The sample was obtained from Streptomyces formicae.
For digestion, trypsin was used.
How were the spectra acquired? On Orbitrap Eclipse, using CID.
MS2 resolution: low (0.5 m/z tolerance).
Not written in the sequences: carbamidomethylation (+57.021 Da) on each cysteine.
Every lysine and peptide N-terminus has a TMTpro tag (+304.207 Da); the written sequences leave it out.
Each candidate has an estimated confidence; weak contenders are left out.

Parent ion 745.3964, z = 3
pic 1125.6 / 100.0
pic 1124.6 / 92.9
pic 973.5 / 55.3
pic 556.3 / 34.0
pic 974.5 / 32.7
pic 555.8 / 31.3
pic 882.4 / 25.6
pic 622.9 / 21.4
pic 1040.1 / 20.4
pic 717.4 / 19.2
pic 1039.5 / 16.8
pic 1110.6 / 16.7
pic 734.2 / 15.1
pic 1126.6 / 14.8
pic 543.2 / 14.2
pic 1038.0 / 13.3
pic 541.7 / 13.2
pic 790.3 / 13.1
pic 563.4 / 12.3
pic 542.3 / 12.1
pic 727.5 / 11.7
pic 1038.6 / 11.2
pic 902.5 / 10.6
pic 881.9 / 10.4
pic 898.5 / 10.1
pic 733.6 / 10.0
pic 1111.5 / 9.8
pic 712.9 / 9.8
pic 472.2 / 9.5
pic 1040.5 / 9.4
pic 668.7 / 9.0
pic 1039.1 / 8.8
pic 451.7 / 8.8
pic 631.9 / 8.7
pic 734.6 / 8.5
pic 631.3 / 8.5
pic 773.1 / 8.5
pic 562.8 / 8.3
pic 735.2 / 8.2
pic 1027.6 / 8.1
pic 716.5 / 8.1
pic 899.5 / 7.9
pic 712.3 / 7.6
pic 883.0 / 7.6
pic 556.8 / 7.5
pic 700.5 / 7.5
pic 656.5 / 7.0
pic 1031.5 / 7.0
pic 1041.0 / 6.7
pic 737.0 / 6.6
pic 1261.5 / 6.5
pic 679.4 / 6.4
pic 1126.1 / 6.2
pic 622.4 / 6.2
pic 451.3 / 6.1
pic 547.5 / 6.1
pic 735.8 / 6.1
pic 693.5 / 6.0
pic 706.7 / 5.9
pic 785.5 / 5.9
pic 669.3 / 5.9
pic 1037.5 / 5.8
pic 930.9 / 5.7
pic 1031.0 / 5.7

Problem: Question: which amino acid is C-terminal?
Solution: Arginine (R)

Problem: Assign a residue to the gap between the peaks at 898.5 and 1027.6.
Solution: With a residue mass of 129.0, glutamate (E) matches the gap of 129.1.

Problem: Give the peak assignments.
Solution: {"472.2": "y4", "543.2": "y5", "556.3": "b9++", "562.8": "y10++", "622.4": "y11-H2O++", "631.3": "y11++", "668.7": "b11++", "693.5": "y13-H2O++", "716.5": "b12-H2O++ or b5-H2O", "734.2": "b5", "882.4": "b15++", "898.5": "y8", "902.5": "b7", "973.5": "b8", "974.5": "b8 iso1", "1027.6": "y9", "1031.0": "b18++", "1110.6": "b9", "1111.5": "b9 iso1", "1124.6": "y10", "1261.5": "y11"}

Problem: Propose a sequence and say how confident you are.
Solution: AEAASPAAHPELELAPAER - very high, 99%

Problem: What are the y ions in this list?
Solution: y4, y5, y8, y9, y10 and y11.